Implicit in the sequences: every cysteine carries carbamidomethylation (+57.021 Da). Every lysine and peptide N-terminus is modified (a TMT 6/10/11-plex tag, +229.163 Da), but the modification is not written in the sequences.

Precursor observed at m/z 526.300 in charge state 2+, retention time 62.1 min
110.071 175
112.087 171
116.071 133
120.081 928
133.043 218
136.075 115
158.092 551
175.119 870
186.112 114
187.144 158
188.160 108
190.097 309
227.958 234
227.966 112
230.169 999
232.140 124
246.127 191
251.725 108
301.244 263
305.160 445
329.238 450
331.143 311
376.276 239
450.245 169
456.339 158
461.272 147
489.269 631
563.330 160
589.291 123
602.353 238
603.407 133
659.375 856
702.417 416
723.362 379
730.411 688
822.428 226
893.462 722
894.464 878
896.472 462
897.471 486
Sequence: VCLGAFR (near certain)
PTMs: only the fixed ones
Theoretical neutral mass: 1050.5847 Da
Share of listed intensity explained: 63%
Bonds covered: 6 of 6
Source protein: COP9 signalosome complex subunit 5 (CSN5, Q9XZ58)
Measured neutral mass: 1050.585 Da
Stretches of unproven order: none
Explained peaks:
112.09  immonium R-NH3
120.08  immonium F
133.04  immonium C(cam)
158.09  y1-NH3
175.12  y1
230.17  cleaved tag
301.24  a1
305.16  y2-NH3
329.24  b1
331.14  int CLG
450.25  y4
461.27  a2
489.27  b2
563.33  y5
602.35  b3
659.38  b4
702.42  a5
723.36  y6
730.41  b5

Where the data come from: This sample is of Drosophila melanogaster origin. enzyme=trypsin. Measured on Orbitrap Fusion (HCD).